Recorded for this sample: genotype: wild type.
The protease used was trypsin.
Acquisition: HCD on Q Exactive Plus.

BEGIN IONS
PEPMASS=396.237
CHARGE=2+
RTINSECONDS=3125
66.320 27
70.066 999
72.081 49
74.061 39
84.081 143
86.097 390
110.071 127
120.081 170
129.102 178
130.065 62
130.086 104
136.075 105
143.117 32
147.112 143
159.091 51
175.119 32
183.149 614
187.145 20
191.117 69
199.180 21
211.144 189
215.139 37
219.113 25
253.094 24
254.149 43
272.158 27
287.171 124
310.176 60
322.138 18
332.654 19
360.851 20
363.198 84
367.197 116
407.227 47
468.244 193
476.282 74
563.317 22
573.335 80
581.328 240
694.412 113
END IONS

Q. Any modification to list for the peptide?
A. None to report.

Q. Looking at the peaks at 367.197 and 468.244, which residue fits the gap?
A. That is a gap of 101.047, so it matches threonine (T) (residue mass 101.048).

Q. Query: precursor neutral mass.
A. By the relation M = (m/z − 1.00728) × 2, M is 790.459 Da.

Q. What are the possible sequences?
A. PIITGYK
Match probability: 0.99
Could also be: none

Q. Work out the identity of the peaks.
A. [(147.112, "y1"), (310.176, "y2"), (367.197, "y3"), (468.244, "y4"), (581.328, "y5"), (694.412, "y6"), (211.144, "b2"), (129.102, "y1-H2O"), (130.086, "y1-NH3"), (563.317, "y5-H2O"), (183.149, "a2"), (187.145, "internal IT-CO"), (215.139, "internal IT"), (254.149, "internal ITG-H2O"), (272.158, "internal ITG"), (322.138, "internal TGY"), (70.066, "Imm-P"), (74.061, "Imm-T"), (84.081, "Imm-K-NH3"), (86.097, "Imm-L/I"), (136.075, "Imm-Y")]

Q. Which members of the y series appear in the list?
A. y1, y2, y3, y4, y5 and y6.

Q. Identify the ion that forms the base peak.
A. m/z: 70.066 | Ion: Imm-P | Description: the immonium ion of proline

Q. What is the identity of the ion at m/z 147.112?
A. The peak at m/z 147.112 is the ion y1, which here means the last residue (K), charge 1+.